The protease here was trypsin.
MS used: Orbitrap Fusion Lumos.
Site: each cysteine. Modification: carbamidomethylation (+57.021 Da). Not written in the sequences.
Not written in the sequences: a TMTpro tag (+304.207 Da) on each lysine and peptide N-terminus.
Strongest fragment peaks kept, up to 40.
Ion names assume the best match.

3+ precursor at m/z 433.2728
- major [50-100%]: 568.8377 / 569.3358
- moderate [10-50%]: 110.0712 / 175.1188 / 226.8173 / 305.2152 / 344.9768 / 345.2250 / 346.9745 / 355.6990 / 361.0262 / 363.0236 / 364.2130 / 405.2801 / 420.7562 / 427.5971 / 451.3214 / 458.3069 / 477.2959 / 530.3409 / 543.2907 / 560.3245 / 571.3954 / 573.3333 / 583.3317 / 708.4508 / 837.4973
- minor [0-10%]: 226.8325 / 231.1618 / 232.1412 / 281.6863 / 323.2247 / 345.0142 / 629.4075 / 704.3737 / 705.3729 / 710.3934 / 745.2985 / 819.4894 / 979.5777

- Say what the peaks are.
  175.1188 = y1+ +R, 232.1412 = y2+ +G, 345.2250 = y3+ +L, 458.3069 = y4+ +L, 571.3954 = y5+ +I, 708.4508 = y6+ +H, 837.4973 = y7+ +E, 231.1618 = b1++ +R, 364.2130 = b3++ +EH, 420.7562 = b4++ +I, 477.2959 = b5++ +L, 819.4894 = y7-H2O+, 573.3333 = b2-NH3+, 710.3934 = b3-NH3+, 355.6990 = b3-NH3++, 427.5971 = precursor-NH3+++, 110.0712 = H immonium, 305.2152 = whole tag

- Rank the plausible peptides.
  REHILLGR
ID confidence: 0.99

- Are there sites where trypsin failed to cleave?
  1, after R1.